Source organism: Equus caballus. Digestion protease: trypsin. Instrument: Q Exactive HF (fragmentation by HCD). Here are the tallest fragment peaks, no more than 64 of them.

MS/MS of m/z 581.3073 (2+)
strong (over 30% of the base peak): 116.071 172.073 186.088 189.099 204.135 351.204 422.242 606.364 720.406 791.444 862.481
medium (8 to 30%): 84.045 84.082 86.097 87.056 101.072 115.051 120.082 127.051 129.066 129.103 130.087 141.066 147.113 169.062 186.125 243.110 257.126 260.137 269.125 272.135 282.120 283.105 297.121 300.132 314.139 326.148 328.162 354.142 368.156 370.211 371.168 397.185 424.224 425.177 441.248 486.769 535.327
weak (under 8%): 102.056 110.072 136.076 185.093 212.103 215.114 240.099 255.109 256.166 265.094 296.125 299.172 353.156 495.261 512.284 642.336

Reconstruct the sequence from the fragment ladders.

Precursor m/z = 581.3073, charge = 2+, neutral mass = 1160.600 Da.

Take water plus a proton (19.018) as the start and read the y series from the C-terminus:
y1 147.113: +128.095 = K
y2 204.135: +57.022 = G
y3 351.204: +147.069 = F
y4 422.242: +71.038 = A
y5 535.327: +113.085 = L/I
y6 606.364: +71.037 = A
y7 720.406: +114.042 = N
y8 791.444: +71.038 = A
y9 862.481: +71.037 = A
MH+ - last y ion: 299.13 = an unread stretch

Starting from a proton (1.007), the b series reads from the N-terminus:
b? 115.051: +114.044 = perhaps N, or G + G
b? 172.073: +57.022 = G
b? 300.132: +128.059 = Q
b? 371.168: +71.036 = A

Combined: (114.044 Da)GQAANALAFGK. These steps give only the mass of each gap. Leu and Ile weigh the same, so both are written L.

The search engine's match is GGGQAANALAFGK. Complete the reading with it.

114.044: GG, 114.043 by calculation
Calculated mass 1160.594 Da; observed 1160.600 Da.

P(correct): 99%
Ion assignments:
| m/z | ion |
|---|---|
| 147.113 | y1 |
| 204.135 | y2 |
| 351.204 | y3 |
| 422.242 | y4 |
| 535.327 | y5 |
| 606.364 | y6 |
| 720.406 | y7 |
| 791.444 | y8 |
| 862.481 | y9 |
| 115.051 | b2 |
| 172.073 | b3 |
| 300.132 | b4 |
| 371.168 | b5 |
| 129.103 | y1-H2O |
| 130.087 | y1-NH3 |
| 186.125 | y2-H2O |
| 282.120 | b4-H2O |
| 283.105 | b4-NH3 |
| 353.156 | b5-H2O |
| 354.142 | b5-NH3 |
| 425.177 | b6-NH3 |
| 87.056 | a2 |
| 272.135 | a4 |
| 186.088 | internal GQ |
| 243.110 | internal GGQ |
| 256.166 | internal ALA |
| 257.126 | internal GQA |
| 299.172 | internal NAL |
| 328.162 | internal GQAA |
| 370.211 | internal ANAL |
| 84.045 | Imm-Q-NH3 |
| 84.082 | Imm-K-NH3 |
| 86.097 | Imm-L/I |
| 101.072 | Imm-Q |
| 120.082 | Imm-F |